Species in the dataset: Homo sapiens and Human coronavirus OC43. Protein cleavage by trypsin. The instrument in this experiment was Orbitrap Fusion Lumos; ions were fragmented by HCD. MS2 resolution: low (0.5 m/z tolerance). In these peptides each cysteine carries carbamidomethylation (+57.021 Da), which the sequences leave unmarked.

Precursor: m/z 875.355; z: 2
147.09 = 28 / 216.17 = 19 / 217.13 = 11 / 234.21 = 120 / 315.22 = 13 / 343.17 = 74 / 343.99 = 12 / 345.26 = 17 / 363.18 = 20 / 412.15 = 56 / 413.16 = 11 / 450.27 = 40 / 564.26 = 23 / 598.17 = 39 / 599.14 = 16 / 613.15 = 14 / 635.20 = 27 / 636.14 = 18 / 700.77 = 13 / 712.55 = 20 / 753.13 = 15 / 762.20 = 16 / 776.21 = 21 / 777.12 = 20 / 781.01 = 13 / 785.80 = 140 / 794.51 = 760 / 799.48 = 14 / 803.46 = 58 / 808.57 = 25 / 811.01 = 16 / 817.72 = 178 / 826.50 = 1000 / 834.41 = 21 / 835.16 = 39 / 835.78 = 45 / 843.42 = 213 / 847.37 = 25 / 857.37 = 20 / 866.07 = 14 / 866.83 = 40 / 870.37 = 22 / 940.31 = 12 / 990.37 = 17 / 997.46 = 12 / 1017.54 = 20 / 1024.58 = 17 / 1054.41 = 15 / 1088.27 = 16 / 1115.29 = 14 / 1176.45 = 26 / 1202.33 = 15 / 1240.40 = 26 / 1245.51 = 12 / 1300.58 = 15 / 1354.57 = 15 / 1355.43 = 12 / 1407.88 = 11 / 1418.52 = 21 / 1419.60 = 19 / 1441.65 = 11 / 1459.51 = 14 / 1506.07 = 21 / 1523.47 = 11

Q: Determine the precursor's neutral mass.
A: Result 1748.695 Da; calc: (m/z − 1.00728) × 2.

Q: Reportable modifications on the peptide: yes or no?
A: Yes. What should be reported: phosphorylation on S3 and oxidation on M9.

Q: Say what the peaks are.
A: 147.09 [y1], 234.21 [y2], 363.18 [y3], 450.27 [y4], 564.26 [y5], 635.20 [y6], 1240.40 [y12], 343.17 [b2], 835.16 [y8-18], 412.15 [b3-98], 598.17 [b4-98], 799.48 [b7-98], 870.37 [b8-98], 1017.54 [b9-98], 1418.52 [b13-98], 826.50 [p-98^2], 413.16 [b3-98 M+1], 599.14 [b4-98 M+1], 1419.60 [b13-98 M+1]

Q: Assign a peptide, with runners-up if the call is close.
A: RWS(+79.97)WGGSAM(+15.99)ANSESK
P(correct): 0.98

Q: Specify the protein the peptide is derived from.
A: MAP7 domain-containing protein 3 (MAP7D3, Q8IWC1, Homo sapiens), residues 163 to 177.